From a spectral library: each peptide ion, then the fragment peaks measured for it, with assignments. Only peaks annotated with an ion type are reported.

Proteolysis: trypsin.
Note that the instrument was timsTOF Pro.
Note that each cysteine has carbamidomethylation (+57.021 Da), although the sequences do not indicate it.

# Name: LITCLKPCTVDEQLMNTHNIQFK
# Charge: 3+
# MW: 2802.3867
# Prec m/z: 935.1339
294.179	142 = y2+
729.436	180 = b6+
887.468	120 = y7+
1001.514	258 = y8+
1132.555	288 = y9+
1245.639	466 = y10+
1502.742	189 = y12+
1558.757	304 = b13+
1671.838	345 = b14+
2017.966	162 = b17+
2074.970	897 = y17+
2203.056	285 = y18+
2382.157	164 = b20+
2476.174	117 = y20+
2560.167	116 = y21-NH3+
2577.225	894 = y21+
2803.389	9999 = prec+
Probability correct: 0.99